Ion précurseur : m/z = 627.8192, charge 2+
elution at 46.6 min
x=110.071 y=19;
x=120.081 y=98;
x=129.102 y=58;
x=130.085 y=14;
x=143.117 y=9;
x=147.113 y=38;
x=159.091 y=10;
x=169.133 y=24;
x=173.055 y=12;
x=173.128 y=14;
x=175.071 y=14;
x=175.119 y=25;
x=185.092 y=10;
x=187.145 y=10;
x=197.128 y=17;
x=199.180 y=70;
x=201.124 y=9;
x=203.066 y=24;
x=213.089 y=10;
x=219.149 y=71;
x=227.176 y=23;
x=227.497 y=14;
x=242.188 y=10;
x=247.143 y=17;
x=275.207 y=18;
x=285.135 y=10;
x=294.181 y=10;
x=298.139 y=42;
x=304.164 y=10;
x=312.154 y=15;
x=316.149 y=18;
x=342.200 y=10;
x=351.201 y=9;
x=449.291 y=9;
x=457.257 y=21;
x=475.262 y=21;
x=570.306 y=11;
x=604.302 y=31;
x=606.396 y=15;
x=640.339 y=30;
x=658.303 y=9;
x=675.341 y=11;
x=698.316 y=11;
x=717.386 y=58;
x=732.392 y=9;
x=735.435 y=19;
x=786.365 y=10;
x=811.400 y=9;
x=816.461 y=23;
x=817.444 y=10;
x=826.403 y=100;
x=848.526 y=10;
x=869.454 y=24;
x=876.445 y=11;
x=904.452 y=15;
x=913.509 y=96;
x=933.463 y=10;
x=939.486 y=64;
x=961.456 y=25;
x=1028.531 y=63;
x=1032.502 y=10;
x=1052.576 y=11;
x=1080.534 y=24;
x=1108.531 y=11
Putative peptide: DSLLGEPGLGFK plus a sodium ion in place of a proton (+21.982 Da), site not determined
Confidence in the match: very likely
Protein's organism: Bos taurus
Interpreted peaks:
147.11,y1
294.18,y2
351.20,y3
826.40,y8
939.49,y9
1052.58,y10
570.31,y11(2+)
203.07,b2
316.15,b3
961.46,b10
1108.53,b11
129.10,y1-H2O
130.09,y1-NH3
298.14,b3-H2O
175.07,a2
933.46,a10
1080.53,a11
120.08,imm. F

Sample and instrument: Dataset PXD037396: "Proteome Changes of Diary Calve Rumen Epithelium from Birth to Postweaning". Organism: Bos taurus. The study follows how the rumen epithelium of dairy calves changes in protein make-up from birth to after weaning. Male Holstein calves were sampled at day 0, 30, 60 and 90 of age, five per age. Their rumen epithelium was profiled by label-free shotgun proteomics. Sample details: strain: Holstein; material: rumen epithelium. enzyme=trypsin. MS/MS on Q Exactive HF, fragmentation by HCD.